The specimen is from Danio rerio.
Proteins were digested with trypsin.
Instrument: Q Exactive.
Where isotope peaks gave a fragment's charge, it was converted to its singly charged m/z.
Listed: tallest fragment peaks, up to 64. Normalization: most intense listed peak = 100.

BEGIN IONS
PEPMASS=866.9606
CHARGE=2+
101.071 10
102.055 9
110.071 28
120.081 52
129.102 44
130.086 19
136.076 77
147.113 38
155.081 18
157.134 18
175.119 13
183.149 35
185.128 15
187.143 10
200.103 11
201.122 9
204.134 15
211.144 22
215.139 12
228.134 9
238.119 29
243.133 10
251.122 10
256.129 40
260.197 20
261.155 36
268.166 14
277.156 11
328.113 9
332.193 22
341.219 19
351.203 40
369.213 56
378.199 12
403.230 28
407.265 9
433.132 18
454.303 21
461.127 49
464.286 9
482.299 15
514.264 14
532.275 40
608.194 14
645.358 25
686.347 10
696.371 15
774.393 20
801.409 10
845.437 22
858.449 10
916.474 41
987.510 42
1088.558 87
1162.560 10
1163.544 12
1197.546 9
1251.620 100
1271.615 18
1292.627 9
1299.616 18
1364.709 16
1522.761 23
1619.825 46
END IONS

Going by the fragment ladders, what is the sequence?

The precursor has m/z 866.9606 and charge 2+, which gives a neutral mass of 1731.907 Da.

Starting from water plus a proton (19.018), the y series reads from the C-terminus:
y1 147.113: +128.095 = K
y2 204.134: +57.021 = G
y3 261.155: +57.021 = G
y4 332.193: +71.038 = A
y5 403.230: +71.037 = A
y6 532.275: +129.045 = E
y8 774.393: +242.118 = a gap that could be E + L/I, or K + N, or N + Q
y9 845.437: +71.044 = A
y10 916.474: +71.037 = A
y11 987.510: +71.036 = A
y13 1251.620: +264.110 = a gap that could be T + Y
y14 1364.709: +113.089 = L/I
y16 1522.761: +158.052 = a gap that could be A + S, or G + T
y17 1619.825: +97.064 = P
Between the last y ion and the whole peptide (MH+): 113.09 = L/I

Series: b; read from: N-terminus; start: a proton (1.007):
b2 211.144: +210.137 = a gap that could be L/I + P
b3 268.166: +57.022 = G
b4 369.213: +101.047 = T
b5 482.299: +113.086 = L/I
b6 645.358: +163.059 = Y
b 1088.558: +443.200 = a gap, left open

The complement of y 987.510 lies 101.05 from b 645.358: T
The complement of y 774.393 lies 129.03 from b 1088.558: E
The complement of y 532.275 lies 113.09 from b 1088.558: L/I

Peptide matched to the spectrum: LPGTIYTAAAEIEAAGGK, computed mass 1731.904 Da. Caveat: nothing in these steps tells L from I.

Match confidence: secure
Peak identities:
- Imm-E, 102.055
- y1-H2O, 129.102
- y1-NH3, 130.086
- Imm-Y, 136.076
- y1, 147.113
- int(PG), 155.081
- a2, 183.149
- int(TI-CO), 187.143
- int(AAG), 200.103
- y2, 204.134
- b2, 211.144
- int(TI), 215.139
- int(PGT-H2O), 238.119
- int(EI), 243.133
- int(PGT), 256.129
- y3, 261.155
- b3, 268.166
- int(IY), 277.156
- y4, 332.193
- a4, 341.219
- b4-H2O, 351.203
- b4, 369.213
- int(TIY), 378.199
- y5, 403.230
- a5, 454.303
- b5-H2O, 464.286
- b5, 482.299
- y6-H2O, 514.264
- y6, 532.275
- b6, 645.358
- y8, 774.393
- y17-H2O^2+, 801.409
- y9, 845.437
- parent-NH3^2+, 858.449
- y10, 916.474
- y11, 987.510
- b11, 1088.558
- y13, 1251.620
- y14, 1364.709
- y16, 1522.761
- y17, 1619.825